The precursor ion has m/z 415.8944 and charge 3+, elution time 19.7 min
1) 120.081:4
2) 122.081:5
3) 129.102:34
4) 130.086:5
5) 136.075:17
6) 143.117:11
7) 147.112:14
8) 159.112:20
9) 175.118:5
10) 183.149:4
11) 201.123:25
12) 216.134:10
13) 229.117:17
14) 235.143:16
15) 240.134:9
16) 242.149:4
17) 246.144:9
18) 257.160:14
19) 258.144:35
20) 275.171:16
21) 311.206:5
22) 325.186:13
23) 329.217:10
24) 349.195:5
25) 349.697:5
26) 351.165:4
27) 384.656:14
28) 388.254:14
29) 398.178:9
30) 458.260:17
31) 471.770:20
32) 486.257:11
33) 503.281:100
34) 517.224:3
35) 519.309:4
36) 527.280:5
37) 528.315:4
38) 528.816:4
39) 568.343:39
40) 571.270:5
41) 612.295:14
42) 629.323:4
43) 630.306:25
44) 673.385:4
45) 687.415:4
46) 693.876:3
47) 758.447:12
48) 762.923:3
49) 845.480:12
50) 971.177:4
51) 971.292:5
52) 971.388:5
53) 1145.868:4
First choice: SKIEDGIDLQK
Confidence in the match: firm
Close rivals: nothing close
Modifications: none
Elemental formula: C53H92N14O20
Theoretical neutral mass: 1244.6612 Da
Matched intensity: 56%
Bonds covered: 9 of 10
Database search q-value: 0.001
Neutral mass: 1244.661 Da
Assignments: y4 503.281; y2-NH3 258.144; y1-H2O 129.102; int. ID-CO 201.123; b6 630.306; int. ID 229.117; b4 458.260; y2 275.171; y3 388.254; y2-H2O 257.160; b6-H2O 612.295; y1 147.112; b9^2 486.257; b3 329.217; b2 216.134; y1-NH3 130.086; b3-H2O 311.206; int. LQ 242.149; y6 673.385

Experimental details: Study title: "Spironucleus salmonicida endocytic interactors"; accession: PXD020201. The analysed material came from Spironucleus salmonicida. Sample conditions: extract: native anti-HA co-immunoprecipitation eluate. Digested with trypsin. These spectra were measured on Orbitrap Fusion Lumos.